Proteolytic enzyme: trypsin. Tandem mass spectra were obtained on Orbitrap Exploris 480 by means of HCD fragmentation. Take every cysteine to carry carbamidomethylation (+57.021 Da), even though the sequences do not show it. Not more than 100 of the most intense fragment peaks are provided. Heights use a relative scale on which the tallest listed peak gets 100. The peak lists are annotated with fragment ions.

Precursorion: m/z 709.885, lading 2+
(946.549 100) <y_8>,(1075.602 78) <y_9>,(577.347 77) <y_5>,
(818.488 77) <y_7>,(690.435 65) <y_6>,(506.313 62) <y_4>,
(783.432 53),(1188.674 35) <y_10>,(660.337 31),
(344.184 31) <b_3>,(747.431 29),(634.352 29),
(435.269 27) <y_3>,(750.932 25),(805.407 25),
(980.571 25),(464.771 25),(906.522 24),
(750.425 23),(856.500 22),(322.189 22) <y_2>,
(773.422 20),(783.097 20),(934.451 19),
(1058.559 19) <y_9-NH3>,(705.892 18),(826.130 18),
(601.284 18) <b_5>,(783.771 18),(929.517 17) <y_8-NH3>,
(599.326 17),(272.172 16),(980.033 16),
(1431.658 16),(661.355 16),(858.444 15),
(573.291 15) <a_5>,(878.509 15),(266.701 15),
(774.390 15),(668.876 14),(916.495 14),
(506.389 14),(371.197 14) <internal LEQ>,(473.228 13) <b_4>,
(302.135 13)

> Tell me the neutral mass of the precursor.
That works out to 1417.755 Da: (m/z − 1.00728) × 2.

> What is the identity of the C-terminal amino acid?
The residue is arginine (R).

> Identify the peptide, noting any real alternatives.
TELEQQLAALFR 99%

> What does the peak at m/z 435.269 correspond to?
m/z 435.269: y_3, the last 3 residues (LFR), charge 1+.